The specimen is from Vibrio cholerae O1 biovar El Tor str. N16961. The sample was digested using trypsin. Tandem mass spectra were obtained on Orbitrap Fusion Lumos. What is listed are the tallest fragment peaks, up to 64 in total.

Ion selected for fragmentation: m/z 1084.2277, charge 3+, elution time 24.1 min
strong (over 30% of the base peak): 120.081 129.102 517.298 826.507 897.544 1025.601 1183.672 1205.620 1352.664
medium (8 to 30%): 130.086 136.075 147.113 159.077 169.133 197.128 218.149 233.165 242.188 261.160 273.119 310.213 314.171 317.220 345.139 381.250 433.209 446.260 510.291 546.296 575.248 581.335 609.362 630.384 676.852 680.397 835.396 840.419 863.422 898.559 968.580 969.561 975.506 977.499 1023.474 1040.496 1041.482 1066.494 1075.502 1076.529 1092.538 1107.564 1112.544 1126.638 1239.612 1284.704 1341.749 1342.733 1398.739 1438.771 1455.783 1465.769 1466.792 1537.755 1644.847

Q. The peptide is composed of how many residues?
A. It contains 34 residues.

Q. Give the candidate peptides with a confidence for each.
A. IKEFLTGADMVFIAAGMGGGTGTGAAPVIAEVAK [90%]

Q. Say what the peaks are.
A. 826.51 -> y8, 1025.60 -> y11, 897.54 -> y9, 120.08 -> F immonium, 1183.67 -> y13, 517.30 -> y5, 1205.62 -> b11, 129.10 -> y1-H2O, 1455.78 -> y17, 1126.64 -> y12, 510.29 -> internal PVIAE, 630.38 -> y6, 975.51 -> b9, 446.26 -> y4, 381.25 -> internal APVI, 310.21 -> internal PVI, 609.36 -> internal PVIAEV, 197.13 -> internal PV, 1284.70 -> y14, 218.15 -> y2, 147.11 -> y1, 1398.74 -> y16, 233.17 -> internal FL-CO, 968.58 -> y10, 317.22 -> y3, 345.14 -> internal TGAD, 1341.75 -> y15, 130.09 -> y1-NH3, 1438.77 -> y17-NH3, 159.08 -> internal TG, 314.17 -> internal IAE, 273.12 -> internal GGGT, 169.13 -> internal PV-CO, 1465.77 -> b13, 261.16 -> internal FL, 676.85 -> b12(2+), 242.19 -> b2

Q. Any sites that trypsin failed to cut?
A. Number missed: 1, directly after K2.